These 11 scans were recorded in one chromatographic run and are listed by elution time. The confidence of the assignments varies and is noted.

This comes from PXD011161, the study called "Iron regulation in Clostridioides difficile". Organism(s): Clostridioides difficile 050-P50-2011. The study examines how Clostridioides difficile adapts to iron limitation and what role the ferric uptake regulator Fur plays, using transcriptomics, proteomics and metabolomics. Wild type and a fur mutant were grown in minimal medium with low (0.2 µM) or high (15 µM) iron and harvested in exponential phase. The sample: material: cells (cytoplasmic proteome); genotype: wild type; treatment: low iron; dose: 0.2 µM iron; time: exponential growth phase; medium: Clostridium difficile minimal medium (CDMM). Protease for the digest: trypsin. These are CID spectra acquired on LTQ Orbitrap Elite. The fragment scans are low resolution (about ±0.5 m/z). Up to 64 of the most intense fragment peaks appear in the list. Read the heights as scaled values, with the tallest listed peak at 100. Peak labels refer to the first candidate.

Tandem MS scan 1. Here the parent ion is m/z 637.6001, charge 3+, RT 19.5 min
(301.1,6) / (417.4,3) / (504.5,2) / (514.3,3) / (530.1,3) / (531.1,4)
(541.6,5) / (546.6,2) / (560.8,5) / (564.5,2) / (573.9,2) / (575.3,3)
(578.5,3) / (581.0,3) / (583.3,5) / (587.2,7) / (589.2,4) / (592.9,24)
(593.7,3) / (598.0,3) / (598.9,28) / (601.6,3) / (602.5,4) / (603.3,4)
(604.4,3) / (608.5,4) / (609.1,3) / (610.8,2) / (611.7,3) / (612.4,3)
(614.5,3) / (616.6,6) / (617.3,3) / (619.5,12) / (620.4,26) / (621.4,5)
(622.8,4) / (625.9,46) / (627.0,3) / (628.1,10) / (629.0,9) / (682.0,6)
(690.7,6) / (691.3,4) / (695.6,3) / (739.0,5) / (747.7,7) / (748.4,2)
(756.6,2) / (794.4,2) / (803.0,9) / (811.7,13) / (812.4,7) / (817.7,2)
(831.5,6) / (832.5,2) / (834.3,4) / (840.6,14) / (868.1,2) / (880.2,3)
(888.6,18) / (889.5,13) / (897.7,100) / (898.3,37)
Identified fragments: 625.9 (b12 2+), 803.0 (b15-H2O 2+), 811.7 (b15 2+), 834.3 (b8), 840.6 (b16 2+), 888.6 (b17-H2O 2+), 897.7 (b17 2+)
Best candidate: TGTDENTDSKDSENQGNV [99%]
Monoisotopic mass: 1909.7773 Da; Order taken from the database: T1-D8, S9-S12, E13-Q15

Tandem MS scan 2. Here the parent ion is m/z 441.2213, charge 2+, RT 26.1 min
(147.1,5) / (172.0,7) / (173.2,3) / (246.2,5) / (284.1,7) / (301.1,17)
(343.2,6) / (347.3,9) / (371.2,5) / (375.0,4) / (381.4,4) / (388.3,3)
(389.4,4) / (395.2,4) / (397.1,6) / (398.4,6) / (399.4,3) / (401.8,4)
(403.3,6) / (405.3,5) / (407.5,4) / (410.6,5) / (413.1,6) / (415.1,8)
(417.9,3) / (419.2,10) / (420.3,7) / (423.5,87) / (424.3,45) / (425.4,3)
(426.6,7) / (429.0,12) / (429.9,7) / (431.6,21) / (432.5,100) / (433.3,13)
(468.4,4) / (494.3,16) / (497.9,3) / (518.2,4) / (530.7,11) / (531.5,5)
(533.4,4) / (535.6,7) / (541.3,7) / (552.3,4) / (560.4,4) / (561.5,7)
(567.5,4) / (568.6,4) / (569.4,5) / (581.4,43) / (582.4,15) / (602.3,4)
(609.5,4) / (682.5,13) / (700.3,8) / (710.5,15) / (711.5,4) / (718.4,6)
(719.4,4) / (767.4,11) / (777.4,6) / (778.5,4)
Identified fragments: 147.1 (y1), 172.0 (b2), 246.2 (y2), 284.1 (b3-NH3), 301.1 (b3), 347.3 (y3), 371.2 (b4-NH3), 388.3 (b4), 432.5 (parent-H2O 2+), 494.3 (y4), 518.2 (b5-NH3), 581.4 (y5), 582.4 (y5 isotope), 710.5 (y6), 711.5 (y6 isotope), 718.4 (b7-NH3), 767.4 (y7)
Best candidate: NGESFTVK [99%]
Monoisotopic mass: 880.4290 Da; Order taken from the database: none

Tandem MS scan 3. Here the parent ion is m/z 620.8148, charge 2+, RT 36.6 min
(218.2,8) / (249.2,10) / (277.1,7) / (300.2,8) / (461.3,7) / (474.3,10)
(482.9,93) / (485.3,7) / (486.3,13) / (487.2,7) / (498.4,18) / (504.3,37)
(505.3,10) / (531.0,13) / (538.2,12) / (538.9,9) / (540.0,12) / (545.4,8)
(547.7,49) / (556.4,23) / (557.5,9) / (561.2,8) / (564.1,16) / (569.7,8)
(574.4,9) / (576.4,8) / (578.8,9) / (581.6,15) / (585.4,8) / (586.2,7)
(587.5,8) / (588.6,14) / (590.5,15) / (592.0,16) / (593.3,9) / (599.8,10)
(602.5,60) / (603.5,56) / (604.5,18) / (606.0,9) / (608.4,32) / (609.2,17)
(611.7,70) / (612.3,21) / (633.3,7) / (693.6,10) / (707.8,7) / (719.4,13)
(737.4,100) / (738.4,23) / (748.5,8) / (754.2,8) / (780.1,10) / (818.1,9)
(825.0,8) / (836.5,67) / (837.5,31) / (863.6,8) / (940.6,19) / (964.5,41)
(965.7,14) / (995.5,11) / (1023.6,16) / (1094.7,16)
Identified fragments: 218.2 (y2), 249.2 (a2), 277.1 (b2), 461.3 (y4), 482.9 (y8 2+), 486.3 (b4-H2O), 504.3 (b4), 505.3 (b4 isotope), 547.7 (y9 2+ or b9 2+), 608.4 (y5), 611.7 (parent-H2O 2+), 633.3 (b5), 719.4 (y6-H2O), 737.4 (y6), 738.4 (y6 isotope), 836.5 (y7), 837.5 (y7 isotope), 964.5 (y8), 965.7 (y8 isotope), 995.5 (a8), 1023.6 (b8)
Best candidate: FEKVEFNEAK [99%]
Monoisotopic mass: 1239.6136 Da; Order taken from the database: F1-E2, N7-E8, A9-K10

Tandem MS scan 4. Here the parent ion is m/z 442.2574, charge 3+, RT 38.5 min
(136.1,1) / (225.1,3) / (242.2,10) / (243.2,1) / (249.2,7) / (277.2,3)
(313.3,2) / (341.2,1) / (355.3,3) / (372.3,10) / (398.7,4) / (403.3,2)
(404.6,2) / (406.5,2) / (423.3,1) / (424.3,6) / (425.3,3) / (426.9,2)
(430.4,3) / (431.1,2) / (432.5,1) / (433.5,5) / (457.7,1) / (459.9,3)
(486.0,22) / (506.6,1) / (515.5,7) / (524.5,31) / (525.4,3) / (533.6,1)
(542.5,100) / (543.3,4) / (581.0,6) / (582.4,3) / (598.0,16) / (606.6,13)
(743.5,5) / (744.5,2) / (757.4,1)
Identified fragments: 225.1 (b2-NH3), 242.2 (b2), 355.3 (b3), 372.3 (y7 2+), 486.0 (y10 2+), 542.5 (y11 2+), 581.0 (b12-H2O 2+), 582.4 (b6), 606.6 (y12 2+), 743.5 (y7), 744.5 (y7 isotope)
Best candidate: IQLGGIPNEAGKK [99%]
Monoisotopic mass: 1323.7510 Da; Order taken from the database: G4-I6, P7-K13

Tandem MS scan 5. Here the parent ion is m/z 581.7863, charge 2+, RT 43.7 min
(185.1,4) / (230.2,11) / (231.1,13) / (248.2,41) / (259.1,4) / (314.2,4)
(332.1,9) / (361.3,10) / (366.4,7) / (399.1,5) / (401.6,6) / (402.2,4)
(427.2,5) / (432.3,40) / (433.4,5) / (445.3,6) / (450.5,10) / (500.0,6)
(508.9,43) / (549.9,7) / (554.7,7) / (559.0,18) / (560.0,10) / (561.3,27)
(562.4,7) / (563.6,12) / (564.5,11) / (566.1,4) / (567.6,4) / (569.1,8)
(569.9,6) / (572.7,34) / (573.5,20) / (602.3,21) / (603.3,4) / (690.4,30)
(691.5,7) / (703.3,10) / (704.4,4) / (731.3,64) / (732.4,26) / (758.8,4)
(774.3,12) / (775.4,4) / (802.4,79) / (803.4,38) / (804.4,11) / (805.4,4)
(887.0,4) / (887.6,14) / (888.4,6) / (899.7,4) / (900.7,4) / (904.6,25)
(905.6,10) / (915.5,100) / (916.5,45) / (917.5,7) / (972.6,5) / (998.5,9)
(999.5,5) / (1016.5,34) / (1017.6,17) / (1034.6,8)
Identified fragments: 361.3 (y3 or b4), 366.4 (y6 2+), 432.3 (b5), 433.4 (b5 isotope), 572.7 (parent-H2O 2+), 731.3 (y6), 732.4 (y6 isotope), 774.3 (a8), 802.4 (y7), 803.4 (y7 isotope)
Best candidate: GSSEAKELEGR [65%] or something unlisted [35%]

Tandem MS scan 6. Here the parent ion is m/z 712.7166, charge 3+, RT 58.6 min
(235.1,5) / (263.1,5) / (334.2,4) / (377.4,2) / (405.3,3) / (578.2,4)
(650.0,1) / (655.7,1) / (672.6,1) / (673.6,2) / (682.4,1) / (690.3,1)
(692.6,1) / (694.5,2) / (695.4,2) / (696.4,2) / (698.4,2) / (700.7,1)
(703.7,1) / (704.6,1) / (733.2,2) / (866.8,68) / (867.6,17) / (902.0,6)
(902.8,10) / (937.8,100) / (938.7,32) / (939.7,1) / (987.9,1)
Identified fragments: 235.1 (a2), 263.1 (b2), 334.2 (b3), 405.3 (b4), 578.2 (y16 3+), 866.8 (y16 2+), 902.0 (y17 2+), 937.8 (y18 2+)
Best candidate: YVAAPAVGQLTFDATDKQIK [90%]
Monoisotopic mass: 2135.1263 Da; Order taken from the database: Y1-V2, P5-K20

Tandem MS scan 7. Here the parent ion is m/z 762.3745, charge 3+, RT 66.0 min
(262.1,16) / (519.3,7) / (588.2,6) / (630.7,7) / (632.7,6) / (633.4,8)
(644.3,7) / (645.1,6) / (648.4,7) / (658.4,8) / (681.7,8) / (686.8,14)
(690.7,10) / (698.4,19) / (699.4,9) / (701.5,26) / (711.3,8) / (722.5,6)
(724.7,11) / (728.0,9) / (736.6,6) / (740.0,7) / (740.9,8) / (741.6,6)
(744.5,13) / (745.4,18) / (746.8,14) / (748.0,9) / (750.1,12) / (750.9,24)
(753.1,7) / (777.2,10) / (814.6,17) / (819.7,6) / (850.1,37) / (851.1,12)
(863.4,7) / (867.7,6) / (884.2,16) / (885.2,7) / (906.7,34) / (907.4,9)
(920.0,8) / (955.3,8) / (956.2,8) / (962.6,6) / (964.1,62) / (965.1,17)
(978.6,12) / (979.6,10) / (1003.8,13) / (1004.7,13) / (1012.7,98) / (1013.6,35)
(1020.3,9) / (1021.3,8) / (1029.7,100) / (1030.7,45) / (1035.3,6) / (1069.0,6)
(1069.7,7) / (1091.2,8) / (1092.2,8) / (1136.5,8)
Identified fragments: 262.1 (y2), 519.3 (y5), 632.7 (y11 2+), 648.4 (y6), 658.4 (b6), 686.8 (y18 3+), 690.7 (b12 2+), 701.5 (y12 2+), 724.7 (y19 3+), 777.2 (y7), 814.6 (y14 2+), 819.7 (b14 2+), 850.1 (y15 2+), 884.2 (b15 2+ or b8), 906.7 (y16 2+), 964.1 (y17 2+), 1012.7 (b18 2+), 1029.7 (y18 2+), 1035.3 (y9), 1136.5 (y10)
Best candidate: NLMDLAIIHKTEEEEAADSR [99%]
Monoisotopic mass: 2284.1005 Da; Order taken from the database: A16-D18, S19-R20

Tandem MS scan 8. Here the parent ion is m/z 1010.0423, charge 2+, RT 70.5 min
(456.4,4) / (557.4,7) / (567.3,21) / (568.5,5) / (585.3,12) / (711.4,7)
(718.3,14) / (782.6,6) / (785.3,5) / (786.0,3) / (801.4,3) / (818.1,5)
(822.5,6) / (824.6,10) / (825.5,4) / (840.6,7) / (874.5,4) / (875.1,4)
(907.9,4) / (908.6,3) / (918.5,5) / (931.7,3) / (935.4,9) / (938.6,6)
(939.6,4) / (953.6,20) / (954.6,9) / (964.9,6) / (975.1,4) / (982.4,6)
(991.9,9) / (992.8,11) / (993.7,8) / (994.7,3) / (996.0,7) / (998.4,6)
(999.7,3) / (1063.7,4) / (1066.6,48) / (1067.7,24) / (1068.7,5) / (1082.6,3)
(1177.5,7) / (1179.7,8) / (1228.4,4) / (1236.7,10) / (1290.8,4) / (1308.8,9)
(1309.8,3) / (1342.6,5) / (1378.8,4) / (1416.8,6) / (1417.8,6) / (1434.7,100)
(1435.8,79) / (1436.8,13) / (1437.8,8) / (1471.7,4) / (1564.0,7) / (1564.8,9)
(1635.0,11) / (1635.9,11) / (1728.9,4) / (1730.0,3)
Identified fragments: 456.4 (b5), 557.4 (a6), 567.3 (b6-H2O), 568.5 (b6-H2O isotope), 585.3 (b6), 711.4 (y7), 718.3 (y15 2+), 782.6 (y16 2+), 818.1 (y17 2+), 822.5 (b9-H2O), 824.6 (y8), 825.5 (y8 isotope), 840.6 (b9), 874.5 (y18 2+), 938.6 (y9), 939.6 (y9 isotope), 953.6 (b10), 954.6 (b10 isotope), 1063.7 (b12-H2O), 1066.6 (y11), 1067.7 (y11 isotope), 1179.7 (y12), 1236.7 (y13), 1290.8 (b14-H2O), 1308.8 (b14), 1309.8 (b14 isotope), 1416.8 (y15-H2O), 1417.8 (y15-NH3), 1434.7 (y15), 1435.8 (y15 isotope), 1471.7 (b15), 1635.0 (y17), 1635.9 (y17 isotope), 1728.9 (b18)
Best candidate: GTLIAEPTGLGANIYASVSGK [99%]
Monoisotopic mass: 2018.0684 Da; Order taken from the database: G1-L3, P7-T8, G11-A12, A16-V18, S19-K21

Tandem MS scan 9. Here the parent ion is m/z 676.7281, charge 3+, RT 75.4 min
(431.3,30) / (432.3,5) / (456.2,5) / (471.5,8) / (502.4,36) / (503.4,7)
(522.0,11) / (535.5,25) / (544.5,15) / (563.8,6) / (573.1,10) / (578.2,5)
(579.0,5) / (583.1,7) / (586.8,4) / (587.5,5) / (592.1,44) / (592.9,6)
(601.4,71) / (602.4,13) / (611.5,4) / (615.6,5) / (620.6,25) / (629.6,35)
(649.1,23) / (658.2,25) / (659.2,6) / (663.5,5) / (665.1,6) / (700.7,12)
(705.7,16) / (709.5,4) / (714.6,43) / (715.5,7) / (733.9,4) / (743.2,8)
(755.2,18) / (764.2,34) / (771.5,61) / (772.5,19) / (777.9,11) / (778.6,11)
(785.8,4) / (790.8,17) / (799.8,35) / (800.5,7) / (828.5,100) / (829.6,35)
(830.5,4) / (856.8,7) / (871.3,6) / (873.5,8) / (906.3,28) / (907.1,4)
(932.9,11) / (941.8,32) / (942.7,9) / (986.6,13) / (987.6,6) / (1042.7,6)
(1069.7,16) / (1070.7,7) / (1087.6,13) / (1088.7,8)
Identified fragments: 431.3 (y4), 432.3 (y4 isotope), 471.5 (y10 2+), 502.4 (y5), 522.0 (y11 2+), 535.5 (b11-H2O 2+), 544.5 (b11 2+), 592.1 (b12-H2O 2+), 601.4 (y6), 602.4 (y6 isotope), 620.6 (b13-H2O 2+), 629.6 (b13 2+), 649.1 (b14-H2O 2+), 658.2 (b14 2+), 705.7 (b15-H2O 2+), 714.6 (b15 2+ or y7), 755.2 (b16-H2O 2+), 764.2 (b16 2+), 771.5 (y8), 772.5 (y8 isotope), 777.9 (y16 2+), 799.8 (b17 2+), 828.5 (y9), 829.6 (y9 isotope), 856.8 (b18 2+), 871.3 (y18 2+), 873.5 (b9), 906.3 (b19 2+), 941.8 (b20 2+), 986.6 (b10), 987.6 (b10 isotope), 1042.7 (y11), 1069.7 (b11-H2O), 1087.6 (b11), 1088.7 (b11 isotope)
Best candidate: SSLSVGDKVITIGGIVANVAK [99%]
Monoisotopic mass: 2027.1627 Da; Order taken from the database: S1-L3, S4-V5, G6-V9

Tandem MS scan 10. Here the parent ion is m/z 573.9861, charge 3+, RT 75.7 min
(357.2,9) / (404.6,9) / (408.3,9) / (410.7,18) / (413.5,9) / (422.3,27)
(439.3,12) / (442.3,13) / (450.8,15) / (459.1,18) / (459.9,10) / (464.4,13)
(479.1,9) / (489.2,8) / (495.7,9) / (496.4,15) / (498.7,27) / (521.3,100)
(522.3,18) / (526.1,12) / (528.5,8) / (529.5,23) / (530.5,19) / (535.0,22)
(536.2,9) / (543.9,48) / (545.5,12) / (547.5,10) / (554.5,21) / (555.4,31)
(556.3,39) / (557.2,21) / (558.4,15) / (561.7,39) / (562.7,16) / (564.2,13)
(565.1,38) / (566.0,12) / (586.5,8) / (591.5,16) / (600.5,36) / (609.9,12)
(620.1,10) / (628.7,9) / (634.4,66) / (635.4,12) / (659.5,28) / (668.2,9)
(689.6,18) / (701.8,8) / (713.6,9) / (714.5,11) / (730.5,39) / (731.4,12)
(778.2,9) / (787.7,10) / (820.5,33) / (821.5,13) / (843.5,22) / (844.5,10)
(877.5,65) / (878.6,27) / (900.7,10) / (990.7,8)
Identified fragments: 357.2 (b3), 422.3 (b8 2+), 439.3 (y8 2+), 450.8 (b9 2+), 464.4 (y4), 495.7 (y9 2+), 521.3 (y5), 522.3 (y5 isotope), 543.9 (b10 2+), 600.5 (b11 2+), 634.4 (y6), 635.4 (y6 isotope), 730.5 (b7), 731.4 (b7 isotope), 787.7 (b15 2+), 820.5 (y7), 821.5 (y7 isotope), 843.5 (b8), 844.5 (b8 isotope), 877.5 (y8), 878.6 (y8 isotope), 990.7 (y9)
Best candidate: IKDSQSAIGWIGGIFK [99%]
Monoisotopic mass: 1718.9356 Da; Order taken from the database: I1-D3, S4-A7, G13-F15

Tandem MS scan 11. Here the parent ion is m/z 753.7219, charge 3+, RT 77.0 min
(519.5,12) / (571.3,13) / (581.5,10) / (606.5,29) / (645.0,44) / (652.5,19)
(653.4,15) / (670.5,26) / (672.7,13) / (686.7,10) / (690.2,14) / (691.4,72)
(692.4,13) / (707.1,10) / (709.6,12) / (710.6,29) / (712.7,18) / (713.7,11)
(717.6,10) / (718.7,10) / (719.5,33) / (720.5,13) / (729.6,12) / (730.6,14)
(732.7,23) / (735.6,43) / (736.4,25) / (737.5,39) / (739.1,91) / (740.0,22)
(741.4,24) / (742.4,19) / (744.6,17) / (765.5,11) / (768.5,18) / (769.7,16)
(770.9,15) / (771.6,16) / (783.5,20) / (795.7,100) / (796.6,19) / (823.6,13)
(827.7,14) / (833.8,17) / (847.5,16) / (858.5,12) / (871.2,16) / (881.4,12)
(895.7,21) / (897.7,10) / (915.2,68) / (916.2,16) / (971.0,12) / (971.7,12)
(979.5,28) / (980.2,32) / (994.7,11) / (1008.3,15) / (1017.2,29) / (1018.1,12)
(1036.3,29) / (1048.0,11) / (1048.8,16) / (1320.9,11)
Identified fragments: 519.5 (y5), 571.3 (y11 2+), 606.5 (y6), 645.0 (y12 2+), 652.5 (b7-H2O), 670.5 (b7), 707.1 (b13 2+), 710.6 (y13 2+), 719.5 (y7), 720.5 (y7 isotope), 735.6 (b14 2+), 739.1 (y14 2+), 765.5 (b8-H2O), 783.5 (b8), 795.7 (y15 2+), 827.7 (b16 2+), 847.5 (y9), 871.2 (b17 2+), 895.7 (y17 2+), 971.7 (b10), 994.7 (y10), 1017.2 (y20 2+)
Best candidate: IIDGASILGMFM[Oxidation]M[Oxidation]GALSATTVK [90%] or IIDGASILGM[Oxidation]FMM[Oxidation]GALSATTVK [5%]
Same sequence; the site is what is uncertain.
Monoisotopic mass: 2258.1360 Da; Order taken from the database: D3-A5, S6-I7, A18-K22